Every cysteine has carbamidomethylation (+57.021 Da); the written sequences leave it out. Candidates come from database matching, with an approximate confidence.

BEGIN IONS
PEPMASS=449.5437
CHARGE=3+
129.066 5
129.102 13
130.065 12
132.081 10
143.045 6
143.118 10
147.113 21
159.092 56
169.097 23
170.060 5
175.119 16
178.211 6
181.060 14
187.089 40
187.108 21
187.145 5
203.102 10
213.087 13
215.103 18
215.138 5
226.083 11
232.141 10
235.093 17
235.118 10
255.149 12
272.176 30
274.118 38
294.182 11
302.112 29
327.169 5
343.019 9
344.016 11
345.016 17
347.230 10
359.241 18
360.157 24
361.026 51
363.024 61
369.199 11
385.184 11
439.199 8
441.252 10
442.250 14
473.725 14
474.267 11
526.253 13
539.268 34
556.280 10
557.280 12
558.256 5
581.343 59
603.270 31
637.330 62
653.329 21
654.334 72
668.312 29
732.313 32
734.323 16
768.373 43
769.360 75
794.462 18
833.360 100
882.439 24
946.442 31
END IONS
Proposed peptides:
- VDWLTESM(+15.99)HGR (confidence 0.99)
Mods: oxidation on M8
Monoisotopic mass: 1345.6085 Da
Bond coverage: 8 of 10
Observed mass: 1345.609 Da
Order taken from the database: V1-D2, S7-M8
Peak assignments:
833.360,y(7)
769.360,y(7)-CH4SO
159.092,Imm-W
539.268,y(5)-CH4SO
732.313,y(6)
946.442,y(8)
603.270,y(5)
668.312,y(6)-CH4SO
882.439,y(8)-CH4SO
187.108,a(2)
215.103,b(2)
175.119,y(1)
473.725,y(8)^2
369.199,y(3)
232.141,y(2)

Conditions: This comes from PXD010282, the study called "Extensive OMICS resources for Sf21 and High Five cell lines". The study's record names Spodoptera frugiperda and Trichoplusia ni. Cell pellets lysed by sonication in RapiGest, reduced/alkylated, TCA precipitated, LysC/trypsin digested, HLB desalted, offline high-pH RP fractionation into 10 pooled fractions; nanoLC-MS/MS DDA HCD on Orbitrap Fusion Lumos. Cleavage enzyme: trypsin. Peaks come from MaxQuant's processed lists, in which most multiply charged fragments are given as 1+.